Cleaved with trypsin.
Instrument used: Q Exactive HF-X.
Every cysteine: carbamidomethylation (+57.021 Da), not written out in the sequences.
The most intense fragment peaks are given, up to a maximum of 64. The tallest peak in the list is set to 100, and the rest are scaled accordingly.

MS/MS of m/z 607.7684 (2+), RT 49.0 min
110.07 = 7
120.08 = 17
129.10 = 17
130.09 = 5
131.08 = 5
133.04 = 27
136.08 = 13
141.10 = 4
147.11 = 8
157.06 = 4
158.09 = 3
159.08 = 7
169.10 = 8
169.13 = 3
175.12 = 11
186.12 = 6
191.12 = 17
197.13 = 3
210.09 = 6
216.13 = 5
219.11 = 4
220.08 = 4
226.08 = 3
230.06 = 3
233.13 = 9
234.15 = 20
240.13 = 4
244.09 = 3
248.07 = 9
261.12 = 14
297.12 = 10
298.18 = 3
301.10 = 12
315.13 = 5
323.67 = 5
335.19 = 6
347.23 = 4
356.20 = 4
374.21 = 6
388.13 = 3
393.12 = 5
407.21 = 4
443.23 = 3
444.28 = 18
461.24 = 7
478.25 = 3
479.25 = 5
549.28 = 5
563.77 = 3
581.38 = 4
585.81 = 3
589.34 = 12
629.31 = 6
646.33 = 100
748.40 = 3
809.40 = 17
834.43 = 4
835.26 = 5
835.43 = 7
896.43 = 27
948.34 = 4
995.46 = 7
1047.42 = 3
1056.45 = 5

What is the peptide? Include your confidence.
ASCSYPAATMR
Probability: 0.99

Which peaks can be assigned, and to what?
y6 = 646.33 | imm(C(cam)) = 133.04 | y8 = 896.43 | y7 = 809.40 | imm(Y) = 136.08 | b3-H2O = 301.10 | y1 = 175.12 | b2 = 159.08 | y6-NH3 = 629.31 | y6++ = 323.67 | y5 = 549.28 | y9 = 1056.45 | a2 = 131.08 | y3 = 407.21 | int. PAA = 240.13 | y4 = 478.25 | y1-NH3 = 158.09 | b4-H2O = 388.13

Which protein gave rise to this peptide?
Ribosomal protein L37 (DPMN_084408, A0A9D3YDS1, Dreissena polymorpha), residues 35 to 45.

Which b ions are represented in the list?
b2.

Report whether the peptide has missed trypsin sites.
Count: 0.